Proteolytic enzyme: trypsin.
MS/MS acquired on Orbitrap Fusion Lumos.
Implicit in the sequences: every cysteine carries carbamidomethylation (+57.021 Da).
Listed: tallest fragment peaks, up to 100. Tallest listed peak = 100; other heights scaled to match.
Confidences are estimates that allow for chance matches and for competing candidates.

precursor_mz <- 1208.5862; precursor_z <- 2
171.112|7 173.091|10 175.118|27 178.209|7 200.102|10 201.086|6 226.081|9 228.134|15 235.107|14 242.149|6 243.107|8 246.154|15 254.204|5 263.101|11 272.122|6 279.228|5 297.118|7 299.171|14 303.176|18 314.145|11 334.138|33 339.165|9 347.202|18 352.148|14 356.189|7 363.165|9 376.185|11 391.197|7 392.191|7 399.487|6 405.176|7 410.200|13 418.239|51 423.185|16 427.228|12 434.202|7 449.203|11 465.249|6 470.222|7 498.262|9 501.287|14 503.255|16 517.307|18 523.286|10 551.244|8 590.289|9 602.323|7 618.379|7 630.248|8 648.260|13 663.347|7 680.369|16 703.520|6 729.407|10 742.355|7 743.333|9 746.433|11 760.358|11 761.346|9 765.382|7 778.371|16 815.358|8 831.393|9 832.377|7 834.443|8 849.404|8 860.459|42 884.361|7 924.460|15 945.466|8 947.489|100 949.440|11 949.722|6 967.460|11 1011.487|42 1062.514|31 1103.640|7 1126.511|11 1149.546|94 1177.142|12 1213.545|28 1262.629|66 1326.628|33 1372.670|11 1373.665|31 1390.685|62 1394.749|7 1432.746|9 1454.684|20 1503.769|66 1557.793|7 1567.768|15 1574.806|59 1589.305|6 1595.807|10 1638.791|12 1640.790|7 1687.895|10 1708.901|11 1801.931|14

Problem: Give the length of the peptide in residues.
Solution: 22 residues.

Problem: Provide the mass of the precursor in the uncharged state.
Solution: It is 2415.158 Da, since (m/z − 1.00728) × 2 gives that value.

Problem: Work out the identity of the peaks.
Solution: y1 +R = 175.118 | y2 +A = 246.154 | y3 +T = 347.202 | y4 +A = 418.239 | y5 +V = 517.307 | y6 +Y = 680.369 | y8 +PM[Oxidation] = 924.460 | y9 +S = 1011.487 | y10 +D = 1126.511 | y11 +S = 1213.545 | y12 +L = 1326.628 | y13 +Q = 1454.684 | y14 +L = 1567.768 | b3 +STY = 352.148 | b4 +A = 423.185 | b5 +Q = 551.244 | b7 +NL = 778.371 | b8 +A = 849.404 | y6-NH3 = 663.347 | y8-CH4SO = 860.459 | y9-CH4SO = 947.489 | y10-CH4SO = 1062.514 | y11-CH4SO = 1149.546 | y12-CH4SO = 1262.629 | y13-CH4SO = 1390.685 | y14-CH4SO = 1503.769 | y15-CH4SO = 1574.806 | y16-CH4SO = 1687.895 | y17-CH4SO = 1801.931 | b3-H2O = 334.138 | b4-H2O = 405.176 | b6-NH3 = 648.260 | b7-H2O = 760.358 | b7-NH3 = 761.346 | b8-H2O = 831.393 | b8-NH3 = 832.377 | b9-NH3 = 945.466 | int NLA = 299.171 | int AQN = 314.145 | int QNL = 356.189 | int YAQ = 363.165 | int AQNL = 427.228

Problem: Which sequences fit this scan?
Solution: STYAQNLALQLSDSPM[Oxidation]YVATAR
Probability correct: 99%

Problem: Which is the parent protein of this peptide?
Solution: Adenosylcobinamide kinase (Fjoh_0086, A5FNU0), residues 14 to 35.

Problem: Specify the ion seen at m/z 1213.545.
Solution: At m/z 1213.545 the ion is y11, which denotes the last 11 residues (SDSPMYVATAR), charge 1+.

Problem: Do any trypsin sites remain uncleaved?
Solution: Missed cleavages: none.